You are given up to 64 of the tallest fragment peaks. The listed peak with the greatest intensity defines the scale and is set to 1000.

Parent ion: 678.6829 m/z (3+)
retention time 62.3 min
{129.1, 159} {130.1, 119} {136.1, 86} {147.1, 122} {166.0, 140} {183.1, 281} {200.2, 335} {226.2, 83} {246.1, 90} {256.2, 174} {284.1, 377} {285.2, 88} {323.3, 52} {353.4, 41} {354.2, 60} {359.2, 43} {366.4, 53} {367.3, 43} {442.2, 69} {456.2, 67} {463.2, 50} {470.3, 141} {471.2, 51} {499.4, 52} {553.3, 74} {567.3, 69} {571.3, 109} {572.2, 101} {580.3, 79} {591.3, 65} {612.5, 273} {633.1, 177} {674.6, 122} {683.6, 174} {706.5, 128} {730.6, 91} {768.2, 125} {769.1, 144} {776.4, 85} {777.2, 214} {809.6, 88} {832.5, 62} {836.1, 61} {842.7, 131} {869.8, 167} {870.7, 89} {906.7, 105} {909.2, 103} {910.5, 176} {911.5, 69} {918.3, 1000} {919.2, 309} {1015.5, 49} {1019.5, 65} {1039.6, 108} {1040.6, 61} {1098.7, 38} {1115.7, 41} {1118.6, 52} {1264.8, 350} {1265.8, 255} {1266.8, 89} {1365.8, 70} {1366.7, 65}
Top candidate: AQPWWTPKETGYTELVK (confident, 99%)
Cleavages seen: 11 of 16; From protein: Aspartyl/asparaginyl beta-hydroxylase (ASPH, Q12797); Position in protein: 572-588; Organism: Homo sapiens; Observed mass: 2033.027 Da; Stretches of unproven order: A1-Q2, P7-K8, G11-E14
Identified fragments:
147.1 y1
246.1 y2
359.2 y3
809.6 y7
910.5 y8
1039.6 y9
1264.8 y11
1365.8 y12
683.6 y12^2+
776.4 y13^2+
869.8 y14^2+
580.3 y14^3+
918.3 y15^2+
612.5 y15^3+
200.2 b2
129.1 y1-H2O
470.3 y4-H2O
571.3 y5-H2O
674.6 y12-H2O^2+
909.2 y15-H2O^2+
183.1 b2-NH3
633.1 y11^2+ or b11-H2O^2+
136.1 Imm-Y
911.5 y8 13C
1040.6 y9 13C
1265.8 y11 13C
1366.7 y12 13C

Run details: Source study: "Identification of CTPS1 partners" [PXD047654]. Sample species: Homo sapiens. Recorded for this sample: strain: HEK293T; material: cells; extract: GFP-Trap immunoprecipitate, on-bead tryptic digest. Digested with trypsin. Which instrument and fragmentation? Orbitrap Fusion and HCD. Fragments were measured at unit resolution, so match them within 0.5 m/z.